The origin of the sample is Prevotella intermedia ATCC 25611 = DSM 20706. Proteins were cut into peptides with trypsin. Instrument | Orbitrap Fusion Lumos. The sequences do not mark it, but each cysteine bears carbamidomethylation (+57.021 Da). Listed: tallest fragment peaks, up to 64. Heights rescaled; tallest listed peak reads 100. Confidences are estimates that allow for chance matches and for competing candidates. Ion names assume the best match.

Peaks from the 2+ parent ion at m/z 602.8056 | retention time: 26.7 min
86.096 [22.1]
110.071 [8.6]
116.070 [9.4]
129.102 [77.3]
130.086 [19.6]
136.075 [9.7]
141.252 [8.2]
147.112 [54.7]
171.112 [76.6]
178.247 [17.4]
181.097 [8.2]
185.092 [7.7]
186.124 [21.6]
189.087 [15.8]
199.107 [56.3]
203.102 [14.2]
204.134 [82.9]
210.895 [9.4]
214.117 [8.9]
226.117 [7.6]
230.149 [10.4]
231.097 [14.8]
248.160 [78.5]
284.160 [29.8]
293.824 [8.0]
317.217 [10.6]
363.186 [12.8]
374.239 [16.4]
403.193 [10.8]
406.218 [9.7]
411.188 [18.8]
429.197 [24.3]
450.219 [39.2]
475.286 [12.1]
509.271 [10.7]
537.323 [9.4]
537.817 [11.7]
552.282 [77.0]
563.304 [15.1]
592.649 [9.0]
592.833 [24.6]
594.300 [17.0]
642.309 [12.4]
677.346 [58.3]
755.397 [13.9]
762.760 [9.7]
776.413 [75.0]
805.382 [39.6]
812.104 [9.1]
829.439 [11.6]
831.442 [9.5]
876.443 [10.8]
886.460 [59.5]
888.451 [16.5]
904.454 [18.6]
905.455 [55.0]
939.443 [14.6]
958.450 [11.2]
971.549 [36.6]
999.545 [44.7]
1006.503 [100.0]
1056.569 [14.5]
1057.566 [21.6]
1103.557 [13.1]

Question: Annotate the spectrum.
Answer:
- y9, 1006.50
- y2, 248.16
- y1-H2O, 129.10
- y10++, 552.28
- a2, 171.11
- y7, 776.41
- y6, 677.35
- b2, 199.11
- y8, 905.46
- y1, 147.11
- y4, 450.22
- b4, 429.20
- immonium L/I, 86.10
- int. VN-CO, 186.12
- y1-NH3, 130.09
- b4-H2O, 411.19
- y5, 563.30
- int. TE, 231.10
- b9-H2O, 939.44
- int. TE-CO, 203.10
- b7, 755.40
- y10, 1103.56
- y3, 363.19
- b6, 642.31
- y2-H2O, 230.15
- int. VN, 214.12
- b2-H2O, 181.10

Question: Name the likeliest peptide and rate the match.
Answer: TPTEVNISDTK, 99%

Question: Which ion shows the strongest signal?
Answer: m/z 1006.503 = y9; the last 9 residues (TEVNISDTK), charge 1+.

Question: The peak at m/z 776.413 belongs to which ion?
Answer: Peak m/z 776.413 -> y7: the last 7 residues (VNISDTK), charge 1+.

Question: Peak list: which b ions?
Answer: b2, b4, b6 and b7.

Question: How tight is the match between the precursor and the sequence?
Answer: The expected m/z is 602.8064, making the error -1.4 ppm.